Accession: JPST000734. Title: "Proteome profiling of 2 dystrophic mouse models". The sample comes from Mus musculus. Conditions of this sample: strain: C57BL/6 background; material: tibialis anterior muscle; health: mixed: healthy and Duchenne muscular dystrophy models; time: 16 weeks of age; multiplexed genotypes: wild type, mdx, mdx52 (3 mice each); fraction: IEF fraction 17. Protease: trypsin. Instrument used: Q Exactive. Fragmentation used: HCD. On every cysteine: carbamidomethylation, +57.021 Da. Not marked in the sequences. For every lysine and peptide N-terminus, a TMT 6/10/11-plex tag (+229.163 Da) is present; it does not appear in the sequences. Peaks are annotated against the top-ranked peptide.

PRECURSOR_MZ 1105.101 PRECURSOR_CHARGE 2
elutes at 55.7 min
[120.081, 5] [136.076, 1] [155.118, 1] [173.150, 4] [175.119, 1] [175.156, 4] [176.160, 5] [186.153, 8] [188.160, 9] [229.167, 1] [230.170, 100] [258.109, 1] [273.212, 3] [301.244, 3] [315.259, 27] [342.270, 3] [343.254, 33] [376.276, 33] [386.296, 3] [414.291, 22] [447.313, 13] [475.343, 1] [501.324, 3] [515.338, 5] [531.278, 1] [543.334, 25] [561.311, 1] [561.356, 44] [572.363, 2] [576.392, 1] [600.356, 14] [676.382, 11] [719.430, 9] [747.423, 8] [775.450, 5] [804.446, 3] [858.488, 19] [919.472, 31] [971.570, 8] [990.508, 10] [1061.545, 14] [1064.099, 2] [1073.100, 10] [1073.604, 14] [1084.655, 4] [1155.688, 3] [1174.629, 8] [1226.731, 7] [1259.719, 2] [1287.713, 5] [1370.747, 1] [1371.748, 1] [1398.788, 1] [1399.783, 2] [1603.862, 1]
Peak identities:
mz,ion
376.276,y1
447.313,y2
561.356,y3
676.382,y4
775.450,y5
343.254,b1
414.291,b2
543.334,b3
600.356,b4
747.423,b5
804.446,b6
919.472,b7
990.508,b8
1061.545,b9
1174.629,b10
1287.713,b11
858.488,y6-CH4SO
971.570,y7-CH4SO
1084.655,y8-CH4SO
1155.688,y9-CH4SO
1226.731,y10-CH4SO
1370.747,b12-CH4SO
315.259,a1
386.296,a2
515.338,a3
572.363,a4
719.430,a5
1259.719,a11
1073.100,precursor-CH4SO++
258.109,internal AEG
120.081,Imm-F
230.170,whole tag
1073.604,precursor-CH4SO++ 13C
1371.748,b12-CH4SO 13C
Match: IAEGFGDAALIM[Oxidation]VDNAK
P(correct): 99%
Elemental formula: C92[13C]8H163N21[15N]2O30S
Monoisotopic mass: 2208.1866 Da
Matched intensity: 90%
Bond coverage: 16 of 16
Neutral mass: 2208.187 Da
Residues whose order the peaks leave open: none